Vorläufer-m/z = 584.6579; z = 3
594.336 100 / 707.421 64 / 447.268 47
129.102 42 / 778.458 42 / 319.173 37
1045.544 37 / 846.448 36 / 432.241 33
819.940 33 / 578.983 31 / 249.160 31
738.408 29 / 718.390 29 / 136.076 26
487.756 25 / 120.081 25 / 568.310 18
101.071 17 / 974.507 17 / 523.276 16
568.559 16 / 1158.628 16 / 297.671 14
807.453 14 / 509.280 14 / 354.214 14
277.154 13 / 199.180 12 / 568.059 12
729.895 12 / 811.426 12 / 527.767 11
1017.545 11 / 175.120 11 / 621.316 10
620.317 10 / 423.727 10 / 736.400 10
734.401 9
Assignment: LYLRGDQQALFKGSR (confidence 0.99)
Calculated monoisotopic mass: 1750.9479 Da
Backbone bonds with an ion: 10 of 14
Protein's organism: Akkermansia muciniphila
Precursor neutral mass: 1750.952 Da
Order taken from the database: L3-D6, G13-S14
Fragment assignments: {"594.336": "y5", "707.421": "y6", "447.268": "y4", "778.458": "y7", "319.173": "y3", "1045.544": "b9", "846.448": "b7", "819.940": "y14++", "578.983": "parent-NH3+++", "249.160": "a2", "738.408": "y13++", "718.390": "b6", "136.076": "immonium Y", "487.756": "b8++", "120.081": "immonium F", "101.071": "immonium Q", "974.507": "b8", "523.276": "b9++", "1158.628": "b10", "297.671": "y5++", "509.280": "y9-NH3++", "354.214": "y6++", "277.154": "b2", "729.895": "y13-NH3++", "811.426": "y14-NH3++", "1017.545": "y9-NH3", "175.120": "y1", "423.727": "b7++"}

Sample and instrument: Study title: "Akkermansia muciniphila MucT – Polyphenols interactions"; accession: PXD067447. The analysed material came from Akkermansia muciniphila ATCC BAA-835. Sample details: strain: MucT (ATCC BAA-835); material: cells; medium: basal medium; treatment: vehicle control; time: 21 h. Proteins were proteolysed with trypsin. Peptides were fragmented with HCD and the spectra were recorded on Orbitrap Exploris 480.